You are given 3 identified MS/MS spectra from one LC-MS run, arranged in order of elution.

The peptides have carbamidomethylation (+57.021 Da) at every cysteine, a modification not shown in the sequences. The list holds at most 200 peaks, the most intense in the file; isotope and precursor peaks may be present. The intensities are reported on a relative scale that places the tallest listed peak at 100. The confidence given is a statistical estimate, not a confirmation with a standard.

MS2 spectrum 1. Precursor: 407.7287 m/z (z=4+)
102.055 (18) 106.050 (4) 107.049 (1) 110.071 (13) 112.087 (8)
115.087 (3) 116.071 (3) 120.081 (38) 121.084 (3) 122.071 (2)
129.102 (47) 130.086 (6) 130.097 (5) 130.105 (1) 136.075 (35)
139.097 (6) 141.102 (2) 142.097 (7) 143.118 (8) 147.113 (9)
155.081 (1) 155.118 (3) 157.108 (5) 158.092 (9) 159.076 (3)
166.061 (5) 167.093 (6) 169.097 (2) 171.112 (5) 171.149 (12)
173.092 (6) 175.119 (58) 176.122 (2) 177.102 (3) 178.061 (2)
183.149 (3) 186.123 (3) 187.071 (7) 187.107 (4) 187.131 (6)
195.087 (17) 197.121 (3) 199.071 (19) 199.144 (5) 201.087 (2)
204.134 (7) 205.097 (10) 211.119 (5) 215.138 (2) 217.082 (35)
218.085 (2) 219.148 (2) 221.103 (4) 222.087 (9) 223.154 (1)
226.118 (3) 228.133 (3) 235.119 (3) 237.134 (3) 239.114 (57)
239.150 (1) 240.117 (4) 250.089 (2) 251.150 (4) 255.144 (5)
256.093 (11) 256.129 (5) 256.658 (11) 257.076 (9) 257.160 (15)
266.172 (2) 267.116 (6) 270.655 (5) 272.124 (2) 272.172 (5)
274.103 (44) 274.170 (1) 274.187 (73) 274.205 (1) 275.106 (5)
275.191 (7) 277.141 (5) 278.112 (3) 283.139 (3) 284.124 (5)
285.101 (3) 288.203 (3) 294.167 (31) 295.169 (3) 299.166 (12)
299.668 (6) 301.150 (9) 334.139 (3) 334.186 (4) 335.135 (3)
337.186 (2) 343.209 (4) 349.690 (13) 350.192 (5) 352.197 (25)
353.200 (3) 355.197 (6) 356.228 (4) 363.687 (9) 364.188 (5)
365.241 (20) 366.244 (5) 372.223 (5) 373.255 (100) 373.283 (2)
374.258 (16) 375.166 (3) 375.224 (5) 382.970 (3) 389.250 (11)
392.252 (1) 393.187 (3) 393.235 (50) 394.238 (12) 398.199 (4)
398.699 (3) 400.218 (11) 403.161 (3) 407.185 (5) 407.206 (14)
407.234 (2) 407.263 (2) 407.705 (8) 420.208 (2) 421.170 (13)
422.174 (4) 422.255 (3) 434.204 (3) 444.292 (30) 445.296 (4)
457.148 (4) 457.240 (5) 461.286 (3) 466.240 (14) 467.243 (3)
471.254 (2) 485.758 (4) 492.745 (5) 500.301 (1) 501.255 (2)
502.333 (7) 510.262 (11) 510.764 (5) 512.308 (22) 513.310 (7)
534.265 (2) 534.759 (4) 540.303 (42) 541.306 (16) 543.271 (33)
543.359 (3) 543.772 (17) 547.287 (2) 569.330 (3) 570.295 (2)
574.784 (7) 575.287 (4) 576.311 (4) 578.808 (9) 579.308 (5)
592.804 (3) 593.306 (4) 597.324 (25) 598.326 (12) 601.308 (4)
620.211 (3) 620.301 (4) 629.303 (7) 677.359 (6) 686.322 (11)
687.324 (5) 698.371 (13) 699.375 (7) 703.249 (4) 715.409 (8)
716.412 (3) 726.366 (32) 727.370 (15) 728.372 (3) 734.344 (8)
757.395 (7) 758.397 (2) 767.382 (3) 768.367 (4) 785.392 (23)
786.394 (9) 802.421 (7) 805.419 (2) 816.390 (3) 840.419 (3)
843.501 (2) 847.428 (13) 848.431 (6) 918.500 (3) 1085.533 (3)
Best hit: THINYGVKGDVAVVR, 99%
Theoretical neutral mass: 1626.8842 Da
Peaks accounted for: imm. H at 110.071, imm. R-NH3 at 112.087, imm. Y at 136.075, VA-CO internal at 143.118, y(1)-H2O at 157.108, y(1)-NH3 at 158.092, VA internal at 171.112, VV-CO internal at 171.149, y(1) at 175.119, y(1) 13C at 176.122, KG internal at 186.123, y(3)++ at 187.131, VV internal at 199.144, a(2) at 211.119, b(2)-H2O at 221.103, HI-CO internal at 223.154, IN internal at 228.133, b(2) at 239.114, b(2) 13C at 240.117, HI internal at 251.150, y(2)-NH3 at 257.160, GDV internal at 272.124, y(2) at 274.187, y(2) 13C at 275.191, NY internal at 278.112, KGD internal at 301.150, b(3)-H2O at 334.186, NYG internal at 335.135, b(3) at 352.197, b(3) 13C at 353.200, y(3)-NH3 at 356.228, y(3) at 373.255, y(3) 13C at 374.258, VKGD internal at 400.218, y(8)++ at 422.255, NYGV internal at 434.204, y(4) at 444.292, y(4) 13C at 445.296, b(4) at 466.240, b(4) 13C at 467.243, b(9)++ at 485.758, y(10)++ at 500.301, b(10)-H2O++ at 534.265, b(10)-NH3++ at 534.759, b(10)++ at 543.271, y(5) at 543.359, b(10)++ 13C at 543.772, b(11)++ at 592.804, b(11)++ 13C at 593.306, a(5) at 601.308, b(5) at 629.303, b(6) at 686.322, b(6) 13C at 687.324, y(7) at 715.409, y(7) 13C at 716.412, a(7) at 757.395, a(7) 13C at 758.397, b(7)-H2O at 767.382, b(7)-NH3 at 768.367, b(7) at 785.392, b(7) 13C at 786.394, y(8) at 843.501, b(10) at 1085.533

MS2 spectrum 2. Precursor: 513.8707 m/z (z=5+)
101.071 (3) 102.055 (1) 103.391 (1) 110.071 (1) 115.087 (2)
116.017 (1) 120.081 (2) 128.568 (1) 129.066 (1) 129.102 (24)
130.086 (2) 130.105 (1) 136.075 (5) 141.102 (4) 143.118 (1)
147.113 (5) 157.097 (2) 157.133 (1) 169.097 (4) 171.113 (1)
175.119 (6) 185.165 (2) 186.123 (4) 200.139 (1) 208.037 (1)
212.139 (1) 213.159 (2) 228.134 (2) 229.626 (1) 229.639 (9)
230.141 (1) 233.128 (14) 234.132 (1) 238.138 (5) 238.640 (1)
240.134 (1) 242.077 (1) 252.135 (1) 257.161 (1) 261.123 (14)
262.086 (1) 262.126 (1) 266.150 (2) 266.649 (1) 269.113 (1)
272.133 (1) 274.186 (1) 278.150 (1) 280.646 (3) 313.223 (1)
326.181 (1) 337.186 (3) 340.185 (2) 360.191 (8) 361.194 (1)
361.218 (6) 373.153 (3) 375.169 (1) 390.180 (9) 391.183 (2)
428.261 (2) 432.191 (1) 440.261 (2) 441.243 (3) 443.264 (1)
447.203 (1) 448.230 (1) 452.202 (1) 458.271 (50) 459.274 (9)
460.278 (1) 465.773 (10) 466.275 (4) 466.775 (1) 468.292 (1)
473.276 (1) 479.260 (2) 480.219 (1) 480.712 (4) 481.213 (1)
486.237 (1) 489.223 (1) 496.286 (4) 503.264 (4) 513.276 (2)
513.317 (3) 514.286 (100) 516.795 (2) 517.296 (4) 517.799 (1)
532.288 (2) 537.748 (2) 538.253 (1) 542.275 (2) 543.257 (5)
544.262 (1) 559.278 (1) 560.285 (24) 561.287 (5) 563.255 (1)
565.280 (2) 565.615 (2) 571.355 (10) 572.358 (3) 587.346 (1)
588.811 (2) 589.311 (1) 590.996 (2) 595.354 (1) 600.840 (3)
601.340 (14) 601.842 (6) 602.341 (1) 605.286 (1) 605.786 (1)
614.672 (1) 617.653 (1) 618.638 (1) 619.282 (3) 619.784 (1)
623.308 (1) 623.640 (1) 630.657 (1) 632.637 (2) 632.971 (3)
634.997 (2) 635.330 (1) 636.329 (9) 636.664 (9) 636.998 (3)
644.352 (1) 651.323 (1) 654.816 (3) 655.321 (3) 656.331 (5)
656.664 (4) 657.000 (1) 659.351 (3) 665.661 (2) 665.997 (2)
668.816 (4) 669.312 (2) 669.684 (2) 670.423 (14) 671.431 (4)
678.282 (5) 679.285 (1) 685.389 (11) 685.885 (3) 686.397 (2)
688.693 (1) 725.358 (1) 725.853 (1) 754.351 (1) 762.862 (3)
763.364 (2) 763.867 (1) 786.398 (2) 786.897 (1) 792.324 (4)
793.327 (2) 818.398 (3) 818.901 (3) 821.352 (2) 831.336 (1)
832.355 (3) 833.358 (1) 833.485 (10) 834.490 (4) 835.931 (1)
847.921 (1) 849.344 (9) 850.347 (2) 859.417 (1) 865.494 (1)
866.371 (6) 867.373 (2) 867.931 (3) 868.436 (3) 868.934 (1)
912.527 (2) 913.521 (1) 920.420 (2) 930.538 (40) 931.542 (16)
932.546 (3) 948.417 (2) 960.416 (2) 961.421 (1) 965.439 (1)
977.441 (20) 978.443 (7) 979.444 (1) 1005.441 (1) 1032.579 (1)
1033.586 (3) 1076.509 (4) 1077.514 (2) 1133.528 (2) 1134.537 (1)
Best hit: KM[Oxidation]NLGVGAYRDDNGKPYVLPSVR, 99%
Theoretical neutral mass: 2564.3169 Da
Peaks accounted for: GA-CO internal at 101.071, GA internal at 129.066, GV-CO internal at 129.102, GV-CO internal 13C at 130.105, imm. Y at 136.075, LG-CO internal at 143.118, GV internal at 157.097, LG internal at 171.113, y(1) at 175.119, VL-CO internal at 185.165, GK internal at 186.123, NL-CO internal at 200.139, b(2)-CH4SO at 212.139, VL internal at 213.159, NL internal at 228.134, y(4)++ at 229.639, y(4)++ 13C at 230.141, PY-CO internal at 233.128, PY-CO internal 13C at 234.132, b(4)++ at 252.135, y(2)-NH3 at 257.161, PY internal at 261.123, M[Oxidation]N internal at 262.086, PY internal 13C at 262.126, b(5)-NH3++ at 272.133, y(2) at 274.186, b(5)++ at 280.646, b(3)-CH4SO at 326.181, PYV internal at 360.191, PYV internal 13C at 361.194, y(3) at 361.218, b(3)-NH3 at 373.153, M[Oxidation]NL internal at 375.169, b(3) at 390.180, b(3) 13C at 391.183, M[Oxidation]NLG internal at 432.191, y(4)-H2O at 440.261, y(4)-NH3 at 441.243, GAYR internal at 448.230, y(4) at 458.271, y(4) 13C at 459.274, y(4) 13C2 at 460.278, y(8)++ at 465.773, y(8)++ 13C at 466.275, y(8)++ 13C2 at 466.775, PYVL internal at 473.276, b(4)-NH3 at 486.237, b(5)-CH4SO at 496.286, b(4) at 503.264, a(5) at 532.288, b(5)-H2O at 542.275, b(5)-NH3 at 543.257, b(5)-NH3 13C at 544.262, b(5) at 560.285, b(5) 13C at 561.287, y(5) at 571.355, y(5) 13C at 572.358, b(6)-CH4SO at 595.354, b(17)+++ at 632.637, b(17)+++ 13C at 632.971, y(17)+++ at 636.329, y(17)+++ 13C at 636.664, y(17)+++ 13C2 at 636.998, b(6) at 659.351, b(18)+++ at 665.661, b(18)+++ 13C at 665.997, b(12)++ at 668.816, b(12)++ 13C at 669.312, y(6) at 670.423, y(6) 13C at 671.431, b(14)++ at 754.351, b(15)++ at 818.398, b(15)++ 13C at 818.901, y(7) at 833.485, y(7) 13C at 834.490, y(8)-H2O at 912.527, y(8) at 930.538, y(8) 13C at 931.542, y(8) 13C2 at 932.546

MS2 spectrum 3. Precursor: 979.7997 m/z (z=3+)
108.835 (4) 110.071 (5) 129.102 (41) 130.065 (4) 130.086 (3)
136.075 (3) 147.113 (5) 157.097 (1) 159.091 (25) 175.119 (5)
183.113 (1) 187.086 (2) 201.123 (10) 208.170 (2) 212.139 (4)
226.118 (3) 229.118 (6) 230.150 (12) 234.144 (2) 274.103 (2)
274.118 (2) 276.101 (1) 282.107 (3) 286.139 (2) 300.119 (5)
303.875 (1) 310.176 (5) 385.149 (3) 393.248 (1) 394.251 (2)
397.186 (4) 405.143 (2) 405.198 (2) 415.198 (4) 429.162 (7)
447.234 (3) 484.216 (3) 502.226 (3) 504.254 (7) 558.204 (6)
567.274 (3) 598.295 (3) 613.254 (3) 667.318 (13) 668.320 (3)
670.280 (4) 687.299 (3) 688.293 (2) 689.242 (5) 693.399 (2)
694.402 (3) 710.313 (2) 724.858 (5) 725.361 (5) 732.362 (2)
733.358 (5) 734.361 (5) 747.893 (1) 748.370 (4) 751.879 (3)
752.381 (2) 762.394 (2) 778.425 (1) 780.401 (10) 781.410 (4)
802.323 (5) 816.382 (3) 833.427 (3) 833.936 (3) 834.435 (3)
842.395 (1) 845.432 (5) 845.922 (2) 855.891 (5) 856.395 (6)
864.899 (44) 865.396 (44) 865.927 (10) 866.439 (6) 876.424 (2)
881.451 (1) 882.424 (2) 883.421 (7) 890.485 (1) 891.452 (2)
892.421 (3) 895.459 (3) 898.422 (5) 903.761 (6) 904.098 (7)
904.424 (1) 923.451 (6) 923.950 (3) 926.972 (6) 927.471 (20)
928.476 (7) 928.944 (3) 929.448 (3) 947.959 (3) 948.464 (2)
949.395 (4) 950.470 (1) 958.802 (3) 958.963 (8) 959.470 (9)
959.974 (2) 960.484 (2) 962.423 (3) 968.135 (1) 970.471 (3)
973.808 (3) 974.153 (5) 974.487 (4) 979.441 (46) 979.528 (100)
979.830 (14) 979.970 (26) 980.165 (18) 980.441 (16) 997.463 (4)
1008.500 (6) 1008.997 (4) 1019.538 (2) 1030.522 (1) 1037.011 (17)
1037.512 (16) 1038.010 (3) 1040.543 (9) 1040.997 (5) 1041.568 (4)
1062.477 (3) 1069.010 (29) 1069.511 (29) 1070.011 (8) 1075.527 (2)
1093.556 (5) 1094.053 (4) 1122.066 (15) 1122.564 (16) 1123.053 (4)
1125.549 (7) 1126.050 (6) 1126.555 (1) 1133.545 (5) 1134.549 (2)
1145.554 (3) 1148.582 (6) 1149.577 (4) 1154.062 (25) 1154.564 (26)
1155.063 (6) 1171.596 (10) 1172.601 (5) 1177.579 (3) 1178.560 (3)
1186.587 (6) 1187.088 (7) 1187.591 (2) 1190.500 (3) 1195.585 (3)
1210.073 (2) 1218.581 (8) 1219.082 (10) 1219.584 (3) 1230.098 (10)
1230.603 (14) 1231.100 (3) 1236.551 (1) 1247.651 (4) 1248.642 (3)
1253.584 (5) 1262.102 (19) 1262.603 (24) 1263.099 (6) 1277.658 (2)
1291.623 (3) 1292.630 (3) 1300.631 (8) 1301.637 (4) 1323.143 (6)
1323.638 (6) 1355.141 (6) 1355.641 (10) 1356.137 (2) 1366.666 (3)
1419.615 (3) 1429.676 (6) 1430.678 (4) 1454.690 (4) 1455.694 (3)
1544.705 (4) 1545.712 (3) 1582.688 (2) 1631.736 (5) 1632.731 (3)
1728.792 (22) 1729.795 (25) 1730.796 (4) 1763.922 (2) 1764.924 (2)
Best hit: EVWSEGLGYADVENRVPCKPETVM[Oxidation]R, 99%
Theoretical neutral mass: 2936.3797 Da
Peaks accounted for: imm. Y at 136.075, imm. W at 159.091, y(1) at 175.119, a(2) at 201.123, b(2) at 229.118, SEG internal at 274.103, ADV internal at 286.139, b(3)-H2O at 397.186, b(3) at 415.198, b(4)-H2O at 484.216, b(4) at 502.226, y(4)-H2O at 504.254, y(9)++ at 567.274, b(5)-H2O at 613.254, b(6)-H2O at 670.280, b(6) at 688.293, y(6) at 748.370, y(12)++ at 751.879, y(12)++ 13C at 752.381, y(14)-CH4SO++ at 833.936, y(14)-CH4SO++ 13C at 834.435, y(14)++ at 865.927, y(15)-CH4SO++ at 891.452, y(23)+++ at 903.761, y(23)+++ 13C at 904.098, y(15)++ at 923.451, y(15)++ 13C at 923.950, y(16)-CH4SO++ at 926.972, y(16)-NH3++ at 950.470, y(16)++ at 958.963, y(16)++ 13C at 959.470, y(16)++ 13C2 at 959.974, precursor-H2O+++ at 973.808, y(18)-CH4SO++ at 1037.011, y(18)-CH4SO++ 13C at 1037.512, y(18)-CH4SO++ 13C2 at 1038.010, y(18)++ at 1069.010, y(18)++ 13C at 1069.511, y(18)++ 13C2 at 1070.011, y(19)-CH4SO++ at 1093.556, y(19)-CH4SO++ 13C at 1094.053, y(20)-CH4SO++ at 1122.066, y(20)-CH4SO++ 13C at 1122.564, y(19)++ at 1125.549, y(19)++ 13C at 1126.050, y(19)++ 13C2 at 1126.555, y(9) at 1133.545, y(9) 13C at 1134.549, y(20)-NH3++ at 1145.554, y(20)++ at 1154.062, y(20)++ 13C at 1154.564, y(20)++ 13C2 at 1155.063, y(21)-CH4SO++ at 1186.587, y(21)-CH4SO++ 13C at 1187.088, y(21)-CH4SO++ 13C2 at 1187.591, y(21)-NH3++ at 1210.073, y(21)++ at 1218.581, y(21)++ 13C at 1219.082, y(21)++ 13C2 at 1219.584, y(22)-CH4SO++ at 1230.098, y(22)-CH4SO++ 13C at 1230.603, y(22)-CH4SO++ 13C2 at 1231.100, y(22)-NH3++ at 1253.584, y(22)++ at 1262.102, y(22)++ 13C at 1262.603, y(22)++ 13C2 at 1263.099, y(23)-CH4SO++ at 1323.143, y(23)-CH4SO++ 13C at 1323.638, y(23)++ at 1355.141, y(23)++ 13C at 1355.641, y(23)++ 13C2 at 1356.137

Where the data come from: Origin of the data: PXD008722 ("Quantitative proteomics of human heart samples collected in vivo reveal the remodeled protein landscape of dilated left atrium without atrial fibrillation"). The origin of the sample is Homo sapiens. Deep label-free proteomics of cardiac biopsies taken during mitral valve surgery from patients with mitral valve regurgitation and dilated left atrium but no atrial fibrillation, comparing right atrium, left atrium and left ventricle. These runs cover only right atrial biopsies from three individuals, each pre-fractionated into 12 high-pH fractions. The sample: material: right atrium biopsy; clinical group: mitral valve regurgitation; fraction: 3. The peptides come from proteins digested with trypsin. Instrument used: Q Exactive. Fragmentation used: HCD.